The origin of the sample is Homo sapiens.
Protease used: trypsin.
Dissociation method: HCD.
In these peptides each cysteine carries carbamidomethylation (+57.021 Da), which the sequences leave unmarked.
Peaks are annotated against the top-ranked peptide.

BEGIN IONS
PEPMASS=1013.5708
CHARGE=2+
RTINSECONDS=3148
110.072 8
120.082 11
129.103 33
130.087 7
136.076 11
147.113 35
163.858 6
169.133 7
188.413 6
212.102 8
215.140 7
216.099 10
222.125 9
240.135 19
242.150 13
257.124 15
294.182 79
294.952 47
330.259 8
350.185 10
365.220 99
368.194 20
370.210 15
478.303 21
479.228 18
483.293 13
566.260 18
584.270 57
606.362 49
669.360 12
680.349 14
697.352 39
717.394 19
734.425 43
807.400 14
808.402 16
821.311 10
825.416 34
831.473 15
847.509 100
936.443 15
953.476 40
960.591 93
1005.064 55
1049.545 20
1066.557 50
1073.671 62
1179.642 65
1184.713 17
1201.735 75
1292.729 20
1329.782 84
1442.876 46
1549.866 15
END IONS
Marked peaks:
847.509: y7+
365.220: y3+
960.591: y8+
1329.782: y11+
294.182: y2+
1201.735: y10+
1179.642: b10+
1073.671: y9+
584.270: b5+
1005.064: prec-NH3++
1066.557: b9+
606.362: y5+
1442.876: y12+
734.425: y6+
953.476: b8+
697.352: b6+
147.113: y1+
825.416: b7+
129.103: y1-H2O+
478.303: y4+
368.194: b3+
1292.729: b11+
240.135: b2+
717.394: y6-NH3+
566.260: b5-H2O+
1184.713: y10-NH3+
936.443: b8-NH3+
831.473: b14++
370.210: int(LQQ)
257.124: int(QQ)
807.400: b7-H2O+
483.293: int(LQQL)
242.150: int(LQ)
669.360: a6+
120.082: Imm-F
216.099: int(QS)
350.185: b3-H2O+
222.125: b2-H2O+
130.087: y1-NH3+
Possible sequences:
#1 [Gln->pyro-Glu]-QKQSELQQLILQQIAFK: almost certain
Modifications: cyclisation to pyroglutamate on the N-terminus | Elemental formula: C92H152N24O27 | Theoretical neutral mass: 2025.1259 Da | Precursor error: +0.6 ppm | Explained intensity: 88% | Protein match: Transcription factor Dp family member 3 (TFDP3, Q5H9I0) | Organism: Homo sapiens | Residues whose order the peaks leave open: Q1-K2, S4-E5